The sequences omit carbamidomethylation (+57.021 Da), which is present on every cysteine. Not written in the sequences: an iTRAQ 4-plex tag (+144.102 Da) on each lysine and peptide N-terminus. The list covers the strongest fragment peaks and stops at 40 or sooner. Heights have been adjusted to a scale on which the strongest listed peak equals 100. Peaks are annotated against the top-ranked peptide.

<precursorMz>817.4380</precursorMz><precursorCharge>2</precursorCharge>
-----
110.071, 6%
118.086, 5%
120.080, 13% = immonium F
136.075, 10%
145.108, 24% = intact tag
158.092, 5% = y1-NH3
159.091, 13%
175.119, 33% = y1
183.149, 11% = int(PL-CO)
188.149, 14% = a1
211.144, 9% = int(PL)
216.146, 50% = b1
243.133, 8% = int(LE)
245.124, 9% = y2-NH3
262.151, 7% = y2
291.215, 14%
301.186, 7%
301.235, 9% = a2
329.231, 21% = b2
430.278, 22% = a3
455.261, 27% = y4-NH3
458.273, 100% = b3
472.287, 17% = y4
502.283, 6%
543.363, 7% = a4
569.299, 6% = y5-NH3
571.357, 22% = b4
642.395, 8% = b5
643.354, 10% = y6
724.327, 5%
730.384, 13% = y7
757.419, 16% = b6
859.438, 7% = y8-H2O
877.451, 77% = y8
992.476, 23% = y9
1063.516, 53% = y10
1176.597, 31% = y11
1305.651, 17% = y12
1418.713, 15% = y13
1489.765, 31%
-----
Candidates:
- ALEIADFSGNPLSR, 99%
Modified residues: only the fixed ones | Intensity explained: 88% | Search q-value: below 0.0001 | Source protein: Protein scribble homolog (Scrib, Q80U72) | Protein positions: 106-119 | Species: Mus musculus | Observed mass: 1632.861 Da | Order not fixed by the main ion series: G9-N10, P11-L12

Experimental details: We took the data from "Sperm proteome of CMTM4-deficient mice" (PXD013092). Taxon: Mus musculus. The sample: material: sperm; itraq mix: Cmtm4 knockout and wild type. enzyme=trypsin. Run on Q Exactive.